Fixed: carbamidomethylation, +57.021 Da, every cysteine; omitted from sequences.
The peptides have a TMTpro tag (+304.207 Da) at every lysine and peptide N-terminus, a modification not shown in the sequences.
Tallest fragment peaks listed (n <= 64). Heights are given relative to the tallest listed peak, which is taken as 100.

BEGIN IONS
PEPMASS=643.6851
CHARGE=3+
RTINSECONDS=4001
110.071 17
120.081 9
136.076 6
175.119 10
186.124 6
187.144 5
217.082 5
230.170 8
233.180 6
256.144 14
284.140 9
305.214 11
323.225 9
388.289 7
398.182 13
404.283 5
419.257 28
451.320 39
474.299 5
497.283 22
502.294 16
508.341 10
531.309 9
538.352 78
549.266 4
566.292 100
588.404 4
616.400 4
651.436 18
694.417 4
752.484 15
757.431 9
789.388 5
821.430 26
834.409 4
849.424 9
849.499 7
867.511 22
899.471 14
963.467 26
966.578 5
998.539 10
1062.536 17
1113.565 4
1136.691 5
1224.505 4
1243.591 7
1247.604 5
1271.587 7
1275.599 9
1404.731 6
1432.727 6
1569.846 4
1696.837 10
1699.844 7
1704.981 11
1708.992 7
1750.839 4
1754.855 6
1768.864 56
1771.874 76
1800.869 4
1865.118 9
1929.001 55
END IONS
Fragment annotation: 566.292 is b2; 538.352 is y2; 451.320 is y1; 419.257 is b1; 963.467 is b5; 821.430 is a4; 867.511 is y5; 651.436 is y3; 1062.536 is b6; 502.294 is b2-CH4SO; 752.484 is y4; 899.471 is b5-CH4SO; 398.182 is int PWN; 305.214 is whole tag; 998.539 is b6-CH4SO; 849.424 is b4; 849.499 is y5-H2O; 966.578 is y6; 549.266 is b2-NH3; 1113.565 is b7-CH4SO
Suggested sequence: NM(+15.99)PWNVDTLSK, 99%
Molecular formula: C73[13C]14H139N17[15N]4O25S
Mass error: +0.6 ppm
Matched intensity: 48%
Bonds covered: 9 of 10
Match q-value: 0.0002
Neutral mass: 1928.033 Da

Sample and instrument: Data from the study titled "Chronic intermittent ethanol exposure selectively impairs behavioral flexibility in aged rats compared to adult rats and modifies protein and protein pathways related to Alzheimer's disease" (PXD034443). The specimen is from Rattus norvegicus. The sample: material: hippocampus; time: aged (70 weeks old at start); tmt mix: ethanol gavage and water gavage rats; fraction: 11. Protein cleavage by trypsin. Spectra from Q Exactive HF.